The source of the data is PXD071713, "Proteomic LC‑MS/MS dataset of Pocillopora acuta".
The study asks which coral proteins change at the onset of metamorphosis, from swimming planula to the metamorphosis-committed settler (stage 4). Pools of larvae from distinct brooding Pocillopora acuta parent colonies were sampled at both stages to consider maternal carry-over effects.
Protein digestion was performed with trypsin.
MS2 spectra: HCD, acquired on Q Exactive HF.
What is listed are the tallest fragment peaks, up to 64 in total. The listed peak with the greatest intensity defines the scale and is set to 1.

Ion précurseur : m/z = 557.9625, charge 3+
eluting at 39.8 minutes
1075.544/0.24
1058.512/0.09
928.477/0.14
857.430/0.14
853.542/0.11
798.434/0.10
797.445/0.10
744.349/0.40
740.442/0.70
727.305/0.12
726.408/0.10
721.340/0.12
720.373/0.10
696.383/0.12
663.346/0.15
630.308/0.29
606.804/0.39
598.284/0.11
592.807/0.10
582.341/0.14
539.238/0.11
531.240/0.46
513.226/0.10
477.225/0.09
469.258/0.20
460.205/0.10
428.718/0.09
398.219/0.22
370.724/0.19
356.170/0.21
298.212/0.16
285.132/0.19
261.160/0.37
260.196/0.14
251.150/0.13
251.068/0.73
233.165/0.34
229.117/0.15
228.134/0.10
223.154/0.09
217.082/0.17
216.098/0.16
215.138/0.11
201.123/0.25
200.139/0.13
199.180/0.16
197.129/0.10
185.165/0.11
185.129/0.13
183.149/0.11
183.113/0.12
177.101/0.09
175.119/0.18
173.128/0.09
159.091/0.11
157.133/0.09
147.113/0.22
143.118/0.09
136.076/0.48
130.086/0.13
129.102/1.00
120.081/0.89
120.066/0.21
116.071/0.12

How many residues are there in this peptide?
15 residues long.

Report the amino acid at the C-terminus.
T, that is, threonine.

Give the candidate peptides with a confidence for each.
1) KSDEAVNLAFHILNT: 99%

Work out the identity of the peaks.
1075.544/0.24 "b10"
1058.512/0.09 "b10-NH3"
928.477/0.14 "b9"
857.430/0.14 "b8"
853.542/0.11 "?"
798.434/0.10 "?"
797.445/0.10 "?"
744.349/0.40 "b7"
740.442/0.70 "?"
727.305/0.12 "?"
726.408/0.10 "?"
721.340/0.12 "?"
720.373/0.10 "y13-NH3^2"
696.383/0.12 "?"
663.346/0.15 "b12^2"
630.308/0.29 "b6"
606.804/0.39 "b11^2"
598.284/0.11 "b11-NH3^2"
592.807/0.10 "?"
582.341/0.14 "?"
539.238/0.11 "?"
531.240/0.46 "b5"
513.226/0.10 "b5-H2O"
477.225/0.09 "?"
469.258/0.20 "int LAFH"
460.205/0.10 "b4"
428.718/0.09 "?"
398.219/0.22 "int FHI"
370.724/0.19 "?"
356.170/0.21 "int AFH"
298.212/0.16 "?"
285.132/0.19 "?"
261.160/0.37 "?"
260.196/0.14 "?"
251.150/0.13 "?"
251.068/0.73 "?"
233.165/0.34 "?"
229.117/0.15 "?"
228.134/0.10 "?"
223.154/0.09 "?"
217.082/0.17 "y2-NH3"
216.098/0.16 "y2-H2O"
215.138/0.11 "?"
201.123/0.25 "?"
200.139/0.13 "?"
199.180/0.16 "?"
197.129/0.10 "?"
185.165/0.11 "?"
185.129/0.13 "?"
183.149/0.11 "?"
183.113/0.12 "?"
177.101/0.09 "?"
175.119/0.18 "?"
173.128/0.09 "?"
159.091/0.11 "?"
157.133/0.09 "?"
147.113/0.22 "?"
143.118/0.09 "?"
136.076/0.48 "?"
130.086/0.13 "?"
129.102/1.00 "?"
120.081/0.89 "imm. F"
120.066/0.21 "y1"
116.071/0.12 "?"